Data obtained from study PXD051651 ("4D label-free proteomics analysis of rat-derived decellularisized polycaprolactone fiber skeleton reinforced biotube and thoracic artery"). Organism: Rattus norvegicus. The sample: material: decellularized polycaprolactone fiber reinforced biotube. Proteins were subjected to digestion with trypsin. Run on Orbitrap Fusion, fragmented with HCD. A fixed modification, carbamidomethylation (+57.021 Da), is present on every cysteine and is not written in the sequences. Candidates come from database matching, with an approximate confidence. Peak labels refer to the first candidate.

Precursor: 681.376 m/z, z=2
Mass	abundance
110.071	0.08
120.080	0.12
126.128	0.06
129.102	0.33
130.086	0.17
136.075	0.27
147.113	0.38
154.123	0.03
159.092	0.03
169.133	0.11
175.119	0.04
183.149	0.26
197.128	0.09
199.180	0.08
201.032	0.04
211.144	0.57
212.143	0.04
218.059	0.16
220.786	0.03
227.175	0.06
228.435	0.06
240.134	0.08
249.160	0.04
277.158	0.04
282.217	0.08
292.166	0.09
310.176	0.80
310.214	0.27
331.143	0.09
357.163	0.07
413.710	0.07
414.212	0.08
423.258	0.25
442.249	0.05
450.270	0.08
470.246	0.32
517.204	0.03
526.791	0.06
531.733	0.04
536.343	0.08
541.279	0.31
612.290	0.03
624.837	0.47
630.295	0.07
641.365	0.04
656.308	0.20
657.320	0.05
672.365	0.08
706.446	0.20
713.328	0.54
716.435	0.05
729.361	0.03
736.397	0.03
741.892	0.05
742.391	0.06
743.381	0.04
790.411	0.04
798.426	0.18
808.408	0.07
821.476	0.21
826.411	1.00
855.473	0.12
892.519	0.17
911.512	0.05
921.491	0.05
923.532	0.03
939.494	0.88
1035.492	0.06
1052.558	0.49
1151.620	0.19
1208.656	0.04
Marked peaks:
y1 +K	147.113
y2 +Y	310.176
y3 +L	423.258
y8	923.532
b2 +KY	292.166
b8	939.494
b8++	470.246
b9++ +L	526.791
y1-H2O	129.102
y1-NH3	130.086
b8-H2O	921.491
parent-H2O++	672.365
immonium F	120.080
immonium Y	136.075
Rank 1: KYFGKSLDLYK
Posterior probability: 60%
Runners-up: KYFGKSDLLYK, probability 35%
The order of two neighbouring residues is in doubt.